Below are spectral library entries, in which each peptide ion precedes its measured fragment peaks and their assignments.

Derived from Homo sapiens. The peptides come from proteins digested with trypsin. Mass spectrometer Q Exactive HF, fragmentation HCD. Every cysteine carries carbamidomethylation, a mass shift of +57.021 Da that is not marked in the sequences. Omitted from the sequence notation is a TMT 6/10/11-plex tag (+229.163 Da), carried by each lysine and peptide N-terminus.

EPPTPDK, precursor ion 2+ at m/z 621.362
-----
110.0716=20.9
136.0756=6.0
171.1127=7.2 (internal PT-28)
173.1497=6.4
175.1189=5.2
175.1564=4.7
176.1597=5.5
176.1660=3.8
186.1529=5.6
188.1596=6.7
195.1128=4.6 (internal PP)
199.1076=5.6 (internal PT)
209.3498=7.5
229.1668=4.0
230.1701=100.0 (intact tag)
230.1765=20.3
247.1966=4.2
248.1807=3.6
273.2121=5.3
294.6813=9.9
296.1606=6.1 (internal PPT)
331.2176=40.9 (a1)
359.2124=42.0 (b1)
376.2756=46.8 (y1)
384.2968=5.2
442.2579=12.3 (y6^2)
447.3127=8.0
456.2651=5.2 (b2)
491.3026=6.6 (y2)
508.2400=9.1 (internal PPTPD)
526.2510=5.5
588.3557=44.9 (y3)
593.2949=9.8
612.3309=4.9
676.3283=6.1
689.4028=8.6 (y4)
726.3809=5.1
786.4557=14.4 (y5)
857.4149=4.2
883.5078=28.7 (y6)
-----
Probability: 99%

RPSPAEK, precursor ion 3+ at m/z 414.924
-----
115.0868=10.7
141.1022=13.9 (internal PA-28)
157.0972=12.6
169.0971=12.5 (internal PA)
193.6392=10.3 (b1^2)
230.1702=85.8 (intact tag)
242.1597=19.6
263.1652=12.9
263.1708=30.6
271.6841=33.7
272.1718=11.4
301.2071=10.7
319.2027=10.4
337.2074=13.0 (y4^2)
341.2498=12.6
344.2492=36.2
355.7292=21.2
369.2448=70.8
376.2756=77.5 (y1)
386.2717=13.3 (b1)
420.2501=16.2
434.2474=20.1 (b6^2)
443.2529=53.2
487.3074=15.7 (y2-18)
505.3181=83.2 (y2)
507.3014=11.6
525.3344=33.4
535.3195=29.3
542.8188=26.5
543.3195=28.7
553.3295=100.0 (b3-17)
576.3554=74.6 (y3)
673.4078=41.7 (y4)
693.4232=10.9
710.4509=10.0
721.4191=15.7 (b5-17)
839.4927=11.3 (a6)
857.4932=11.2 (y6)
867.4889=11.2 (b6)
928.5043=11.9
-----
Probability: 99%